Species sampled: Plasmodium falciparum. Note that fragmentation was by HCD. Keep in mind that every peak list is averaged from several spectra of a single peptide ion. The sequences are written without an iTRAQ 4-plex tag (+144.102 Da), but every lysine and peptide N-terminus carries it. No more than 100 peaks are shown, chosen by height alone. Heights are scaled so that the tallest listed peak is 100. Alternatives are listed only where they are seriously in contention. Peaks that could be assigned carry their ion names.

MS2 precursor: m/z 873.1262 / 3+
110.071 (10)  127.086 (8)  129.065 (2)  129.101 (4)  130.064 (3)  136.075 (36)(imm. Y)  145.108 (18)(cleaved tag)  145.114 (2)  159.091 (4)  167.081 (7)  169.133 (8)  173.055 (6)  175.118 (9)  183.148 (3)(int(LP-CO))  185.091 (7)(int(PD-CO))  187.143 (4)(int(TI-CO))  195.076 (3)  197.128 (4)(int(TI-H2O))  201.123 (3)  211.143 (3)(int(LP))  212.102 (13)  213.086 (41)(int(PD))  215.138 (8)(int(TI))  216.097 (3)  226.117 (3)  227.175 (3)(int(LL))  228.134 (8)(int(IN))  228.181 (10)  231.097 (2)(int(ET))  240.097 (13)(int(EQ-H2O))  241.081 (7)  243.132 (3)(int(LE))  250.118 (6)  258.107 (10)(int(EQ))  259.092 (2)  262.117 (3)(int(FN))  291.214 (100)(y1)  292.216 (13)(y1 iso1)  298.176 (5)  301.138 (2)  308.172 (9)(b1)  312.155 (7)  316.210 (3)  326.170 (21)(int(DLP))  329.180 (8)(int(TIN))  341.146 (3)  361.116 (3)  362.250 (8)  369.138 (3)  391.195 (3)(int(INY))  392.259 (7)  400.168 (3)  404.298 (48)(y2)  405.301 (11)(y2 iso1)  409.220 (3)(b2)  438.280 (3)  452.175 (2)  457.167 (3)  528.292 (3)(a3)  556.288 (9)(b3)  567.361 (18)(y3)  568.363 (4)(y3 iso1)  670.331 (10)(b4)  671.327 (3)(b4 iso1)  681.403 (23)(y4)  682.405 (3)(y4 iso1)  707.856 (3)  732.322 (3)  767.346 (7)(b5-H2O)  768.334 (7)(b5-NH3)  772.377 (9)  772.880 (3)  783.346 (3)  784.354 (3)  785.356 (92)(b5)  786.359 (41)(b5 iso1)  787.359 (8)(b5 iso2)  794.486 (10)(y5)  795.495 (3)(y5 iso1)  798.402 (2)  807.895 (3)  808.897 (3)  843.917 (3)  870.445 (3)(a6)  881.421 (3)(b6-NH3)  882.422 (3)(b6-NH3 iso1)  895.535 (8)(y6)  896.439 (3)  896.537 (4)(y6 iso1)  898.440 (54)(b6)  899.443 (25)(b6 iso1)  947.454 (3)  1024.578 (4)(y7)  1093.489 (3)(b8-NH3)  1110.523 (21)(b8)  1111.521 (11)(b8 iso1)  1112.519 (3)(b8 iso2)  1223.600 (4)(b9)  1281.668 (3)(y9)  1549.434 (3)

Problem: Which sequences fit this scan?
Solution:
  YTFNDLPDLLEQETINYIK (confidence 0.99)

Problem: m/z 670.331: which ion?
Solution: The signal at m/z 670.331 corresponds to b4, namely the first 4 residues (YTFN), charge 1+.

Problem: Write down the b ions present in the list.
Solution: b1, b2, b3, b4, b5, b6, b8 and b9.